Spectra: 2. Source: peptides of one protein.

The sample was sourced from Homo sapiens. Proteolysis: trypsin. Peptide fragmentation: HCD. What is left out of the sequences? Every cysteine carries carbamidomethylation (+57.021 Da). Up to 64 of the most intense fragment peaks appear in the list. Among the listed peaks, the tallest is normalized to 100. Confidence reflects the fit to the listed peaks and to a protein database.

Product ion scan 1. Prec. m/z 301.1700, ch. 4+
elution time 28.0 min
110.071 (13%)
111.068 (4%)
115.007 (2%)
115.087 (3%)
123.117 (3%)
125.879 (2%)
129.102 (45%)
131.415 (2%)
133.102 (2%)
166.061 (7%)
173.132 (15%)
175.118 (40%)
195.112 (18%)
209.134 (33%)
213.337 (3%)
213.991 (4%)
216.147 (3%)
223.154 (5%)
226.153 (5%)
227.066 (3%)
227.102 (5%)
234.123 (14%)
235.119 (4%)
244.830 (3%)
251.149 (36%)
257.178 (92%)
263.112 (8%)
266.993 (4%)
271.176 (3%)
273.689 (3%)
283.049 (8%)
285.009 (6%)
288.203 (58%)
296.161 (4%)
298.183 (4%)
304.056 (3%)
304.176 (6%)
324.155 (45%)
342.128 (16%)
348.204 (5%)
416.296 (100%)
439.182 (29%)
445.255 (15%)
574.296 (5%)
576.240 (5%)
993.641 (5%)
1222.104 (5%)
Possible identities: {"LHPPEDPKLR": "probable, 90%"}
Peak annotations: y3 (416.296) | y4++ (257.178) | y2 (288.203) | int PPE (324.155) | y1 (175.118) | b2 (251.149) | int PPED (439.182) | int PP (195.112) | int PED (342.128) | b4 (445.255) | imm H (110.071) | b3 (348.204) | int PK (226.153) | int PE (227.102) | a2 (223.154) | b5 (574.296) | int HP (235.119) | y2-NH3 (271.176)

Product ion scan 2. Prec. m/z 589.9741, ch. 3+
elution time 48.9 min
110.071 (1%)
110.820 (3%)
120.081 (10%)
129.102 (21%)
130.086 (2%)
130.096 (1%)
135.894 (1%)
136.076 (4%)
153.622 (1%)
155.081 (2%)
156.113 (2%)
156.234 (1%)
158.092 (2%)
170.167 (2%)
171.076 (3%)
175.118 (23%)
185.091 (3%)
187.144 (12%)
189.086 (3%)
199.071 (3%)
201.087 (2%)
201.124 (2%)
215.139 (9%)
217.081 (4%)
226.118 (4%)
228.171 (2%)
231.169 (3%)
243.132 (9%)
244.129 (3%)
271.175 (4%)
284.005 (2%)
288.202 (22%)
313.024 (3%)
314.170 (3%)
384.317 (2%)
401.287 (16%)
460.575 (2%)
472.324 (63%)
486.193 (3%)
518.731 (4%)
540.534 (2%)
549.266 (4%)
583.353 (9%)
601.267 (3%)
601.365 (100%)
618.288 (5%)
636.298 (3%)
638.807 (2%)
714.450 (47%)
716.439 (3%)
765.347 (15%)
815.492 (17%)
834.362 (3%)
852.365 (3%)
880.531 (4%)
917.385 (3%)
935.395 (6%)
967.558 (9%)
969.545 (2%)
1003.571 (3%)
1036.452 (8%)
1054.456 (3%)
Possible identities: {"KDGFTSESTTLEALLR": "secure, 99%"}
Peak annotations: y5 (601.365) | y4 (472.324) | y6 (714.450) | y1 (175.118) | y2 (288.202) | y7 (815.492) | y3 (401.287) | b7 (765.347) | int TL-CO (187.144) | imm F (120.081) | int TL (215.139) | int LE (243.132) | y5-H2O (583.353) | b10-H2O (1036.452) | b6-H2O (618.288) | y2-NH3 (271.175) | int SE (217.081) | b10-H2O++ (518.731) | b5 (549.266) | b2-H2O (226.118) | b10 (1054.456) | int LEA (314.170) | b8-H2O (834.362) | int SE-H2O (199.071) | int TS-H2O (171.076) | b2 (244.129) | b8 (852.365) | b6 (636.298) | int TS (189.086) | y9 (1003.571) | y1-NH3 (158.092) | int EA (201.087)

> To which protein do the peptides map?
Zinc finger protein DPF3 (DPF3, Q92784).

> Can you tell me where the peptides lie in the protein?
LHPPEDPKLR (85-94), KDGFTSESTTLEALLR (108-123).

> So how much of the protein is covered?
26 of its 378 residues (7%).